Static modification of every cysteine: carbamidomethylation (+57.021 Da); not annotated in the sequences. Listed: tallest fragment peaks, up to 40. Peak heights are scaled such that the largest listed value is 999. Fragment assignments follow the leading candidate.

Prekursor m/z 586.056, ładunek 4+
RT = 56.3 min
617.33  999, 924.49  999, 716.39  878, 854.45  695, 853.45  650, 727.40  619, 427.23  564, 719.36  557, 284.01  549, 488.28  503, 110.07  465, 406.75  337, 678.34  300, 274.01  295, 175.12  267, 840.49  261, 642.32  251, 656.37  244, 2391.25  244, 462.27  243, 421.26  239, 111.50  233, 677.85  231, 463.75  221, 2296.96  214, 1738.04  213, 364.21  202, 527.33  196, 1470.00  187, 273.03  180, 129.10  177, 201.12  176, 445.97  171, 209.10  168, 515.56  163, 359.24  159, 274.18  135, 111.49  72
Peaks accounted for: imm. H (110.07); y1 (175.12); AH internal (209.10); y3 (359.24); b6(2+) (364.21); LAHV internal (421.26); y7(2+) (427.23); y4 (488.28); b4 (527.33); y5 (617.33); y11(2+) (642.32); b5 (656.37); y12(2+) (677.85); y12(2+) iso1 (678.34); y6 (716.39); b6 (727.40); b7 (840.49); y7 (853.45); y7 iso1 (854.45); y8 (924.49)
Putative IDs: {"KRLEEALM(ox)ADMLAHVEELAR": "near certain"}
Modifications: oxidation on M8
Matched intensity: 67%
Cleavages seen: 13 of 19
Organism: Homo sapiens
Observed mass: 2340.195 Da
Stretches of unproven order: K1-E4, D10-L12, L18-A19

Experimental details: Biological source: Homo sapiens. Enzyme: trypsin. Spectra were acquired by HCD fragmentation.